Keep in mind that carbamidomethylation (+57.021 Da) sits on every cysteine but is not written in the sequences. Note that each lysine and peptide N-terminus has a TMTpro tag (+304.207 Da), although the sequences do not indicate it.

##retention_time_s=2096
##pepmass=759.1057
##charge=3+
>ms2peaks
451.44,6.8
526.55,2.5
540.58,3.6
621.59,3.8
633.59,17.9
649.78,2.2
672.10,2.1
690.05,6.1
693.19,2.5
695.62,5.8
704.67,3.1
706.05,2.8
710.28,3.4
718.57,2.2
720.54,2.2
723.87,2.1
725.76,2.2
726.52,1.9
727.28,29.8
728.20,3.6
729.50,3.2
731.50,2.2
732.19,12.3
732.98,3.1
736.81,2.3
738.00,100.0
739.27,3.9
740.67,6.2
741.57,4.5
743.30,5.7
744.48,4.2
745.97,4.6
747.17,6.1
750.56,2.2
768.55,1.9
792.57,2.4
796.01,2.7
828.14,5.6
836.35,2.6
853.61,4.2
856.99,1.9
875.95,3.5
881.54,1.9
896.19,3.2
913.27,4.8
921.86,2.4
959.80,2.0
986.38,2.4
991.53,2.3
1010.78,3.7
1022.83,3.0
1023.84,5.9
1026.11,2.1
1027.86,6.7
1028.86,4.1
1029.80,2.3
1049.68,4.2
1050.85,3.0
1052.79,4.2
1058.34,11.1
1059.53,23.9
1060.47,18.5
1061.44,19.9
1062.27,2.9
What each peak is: y1 451.44 | y4 768.55 | b6^2 633.59
Assignment: QGNKNDLEM(+15.99)GIK - probable
Mods: oxidation on M9
Formula: C79[13C]21H170N20[15N]6O30S
Monoisotopic mass: 2274.2824 Da
Mass error: +5.7 ppm
Intensity explained: 6%
Bonds covered: 3 of 11
Protein: Target of EGR1 protein 1 (TOE1, Q96GM8)
Location: 397-408
Organism: Homo sapiens
Stretches of unproven order: Q1-D6, L7-E8, M9-I11

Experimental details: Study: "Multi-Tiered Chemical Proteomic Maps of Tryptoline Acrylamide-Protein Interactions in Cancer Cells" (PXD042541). The sample comes from Homo sapiens. Experimental condition: strain: Ramos; material: cells. The sample was digested using trypsin. Fragmented by CID. Fragments were measured at unit resolution, so match them within 0.5 m/z.